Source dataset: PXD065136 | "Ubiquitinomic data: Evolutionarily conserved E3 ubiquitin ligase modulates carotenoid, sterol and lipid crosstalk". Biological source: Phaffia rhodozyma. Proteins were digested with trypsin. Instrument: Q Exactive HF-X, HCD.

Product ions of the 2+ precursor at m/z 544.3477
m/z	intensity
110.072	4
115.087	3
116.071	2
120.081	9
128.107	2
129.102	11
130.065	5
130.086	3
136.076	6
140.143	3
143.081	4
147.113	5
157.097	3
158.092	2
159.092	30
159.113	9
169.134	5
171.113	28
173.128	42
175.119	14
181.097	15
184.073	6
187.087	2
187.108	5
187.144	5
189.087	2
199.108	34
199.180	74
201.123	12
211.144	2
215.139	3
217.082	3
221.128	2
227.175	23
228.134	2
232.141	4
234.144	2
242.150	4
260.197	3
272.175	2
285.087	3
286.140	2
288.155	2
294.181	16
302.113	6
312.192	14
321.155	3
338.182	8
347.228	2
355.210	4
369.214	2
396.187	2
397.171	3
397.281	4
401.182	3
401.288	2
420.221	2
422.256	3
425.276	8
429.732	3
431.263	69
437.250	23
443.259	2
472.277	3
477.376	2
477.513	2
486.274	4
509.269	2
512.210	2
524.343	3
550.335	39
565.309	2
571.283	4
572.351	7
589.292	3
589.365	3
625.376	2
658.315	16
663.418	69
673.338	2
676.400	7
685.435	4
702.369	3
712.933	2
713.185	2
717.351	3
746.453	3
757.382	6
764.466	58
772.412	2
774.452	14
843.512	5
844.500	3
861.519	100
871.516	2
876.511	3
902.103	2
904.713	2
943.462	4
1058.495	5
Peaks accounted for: 175.119 y1, 338.182 y2, 437.250 y3, 550.335 y4, 663.418 y5, 764.466 y6, 861.519 y7, 431.263 y7^2, 227.175 b2, 425.276 b4, 158.092 y1-17, 321.155 y2-17, 420.221 y3-17, 746.453 y6-18, 843.512 y7-18, 844.500 y7-17, 422.256 y7-18^2, 199.180 a2, 397.281 a4, 171.113 int PT-28, 181.097 int PT-18, 187.144 int TL-28, 199.108 int PT, 211.144 int LP, 215.139 int TL, 294.181 int LPT-18, 312.192 int LPT, 524.343 int PTLIV, 136.076 immonium Y
Suggested sequence: LLPTLIVYR (prob. 99%)
Mods: none
Monoisotopic mass: 1086.6801 Da
Source protein: Conserved phosducin-like protein (A0A0F7SP41)
Protein's organism: Phaffia rhodozyma